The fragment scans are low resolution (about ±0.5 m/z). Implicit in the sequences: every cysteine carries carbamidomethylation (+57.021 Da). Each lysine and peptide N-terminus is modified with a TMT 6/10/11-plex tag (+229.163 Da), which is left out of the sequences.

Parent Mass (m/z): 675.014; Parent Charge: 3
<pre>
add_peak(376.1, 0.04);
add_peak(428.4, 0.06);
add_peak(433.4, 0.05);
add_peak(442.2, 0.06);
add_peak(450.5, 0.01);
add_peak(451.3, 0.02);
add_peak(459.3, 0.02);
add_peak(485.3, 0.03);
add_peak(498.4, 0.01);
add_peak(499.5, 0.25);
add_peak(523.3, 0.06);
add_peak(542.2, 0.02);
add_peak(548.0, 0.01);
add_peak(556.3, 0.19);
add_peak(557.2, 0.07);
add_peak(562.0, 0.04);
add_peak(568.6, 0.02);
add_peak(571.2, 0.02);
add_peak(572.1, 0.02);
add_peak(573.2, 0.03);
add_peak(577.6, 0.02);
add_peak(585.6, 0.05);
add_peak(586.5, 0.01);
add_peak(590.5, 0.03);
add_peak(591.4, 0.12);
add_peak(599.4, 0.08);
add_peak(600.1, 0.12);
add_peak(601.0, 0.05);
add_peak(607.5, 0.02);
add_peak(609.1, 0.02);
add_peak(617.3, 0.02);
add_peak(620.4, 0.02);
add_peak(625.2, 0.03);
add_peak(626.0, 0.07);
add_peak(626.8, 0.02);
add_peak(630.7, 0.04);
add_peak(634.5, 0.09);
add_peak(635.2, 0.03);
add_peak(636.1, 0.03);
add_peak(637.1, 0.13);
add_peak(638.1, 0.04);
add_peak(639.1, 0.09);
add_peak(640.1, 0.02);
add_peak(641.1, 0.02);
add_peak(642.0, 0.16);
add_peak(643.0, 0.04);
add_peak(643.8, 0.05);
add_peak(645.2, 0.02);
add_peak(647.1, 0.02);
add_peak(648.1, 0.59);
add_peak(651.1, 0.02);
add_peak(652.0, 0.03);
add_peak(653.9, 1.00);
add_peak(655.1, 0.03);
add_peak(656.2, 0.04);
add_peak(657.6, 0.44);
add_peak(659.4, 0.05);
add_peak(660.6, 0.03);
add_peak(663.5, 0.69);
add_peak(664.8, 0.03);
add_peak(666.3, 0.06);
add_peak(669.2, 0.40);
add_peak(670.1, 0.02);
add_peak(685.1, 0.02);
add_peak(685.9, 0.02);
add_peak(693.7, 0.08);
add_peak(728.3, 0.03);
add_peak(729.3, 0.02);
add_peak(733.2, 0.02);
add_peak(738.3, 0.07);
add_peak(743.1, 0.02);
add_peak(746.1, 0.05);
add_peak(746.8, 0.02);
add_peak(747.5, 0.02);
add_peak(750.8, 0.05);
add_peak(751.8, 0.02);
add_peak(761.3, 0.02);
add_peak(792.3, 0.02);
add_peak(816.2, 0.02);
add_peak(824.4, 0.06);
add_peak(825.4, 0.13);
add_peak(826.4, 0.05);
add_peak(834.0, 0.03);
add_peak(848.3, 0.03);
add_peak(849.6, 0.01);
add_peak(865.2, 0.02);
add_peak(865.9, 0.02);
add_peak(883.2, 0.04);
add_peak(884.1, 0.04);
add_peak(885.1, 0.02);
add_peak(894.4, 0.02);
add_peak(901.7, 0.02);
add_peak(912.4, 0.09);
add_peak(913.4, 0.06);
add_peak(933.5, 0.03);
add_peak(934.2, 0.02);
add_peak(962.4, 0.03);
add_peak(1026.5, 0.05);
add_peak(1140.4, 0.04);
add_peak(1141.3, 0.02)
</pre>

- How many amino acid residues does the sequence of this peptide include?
  A total of 14 residues.

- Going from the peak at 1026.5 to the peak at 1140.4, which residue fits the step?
  The spacing comes out at 113.9. That corresponds to asparagine (N), residue mass 114.0.

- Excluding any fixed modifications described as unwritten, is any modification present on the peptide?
  Yes. Reportable: oxidation on M13.

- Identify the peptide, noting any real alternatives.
  QLTSSHNNSSTNM(ox)K
Confidence: secure

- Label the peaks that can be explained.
  prec-18^3+ at 669.2, b7^2+ at 499.5, b8^2+ at 556.3, y3 at 637.1, y5 at 825.4, b9^2+ at 600.1, y9^2+ at 639.1, y6 at 912.4, b10-18^2+ at 634.5, b11^2+ at 693.7, y4 at 738.3, y6 iso1 at 913.4, y2 at 523.3, y7 at 1026.5, b4 at 659.4, y5 iso1 at 826.4, y3 iso1 at 638.1, y1 at 376.1, y8 at 1140.4, y8 iso1 at 1141.3

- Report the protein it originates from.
  Zinc finger protein MSN2 (MSN2, P33748), residues 424 to 437.

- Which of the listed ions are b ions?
  b4, b7, b8, b9 and b11.

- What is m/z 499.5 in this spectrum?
  The peak at m/z 499.5 belongs to b7^2+, i.e. the first 7 residues (QLTSSHN), charge 2+.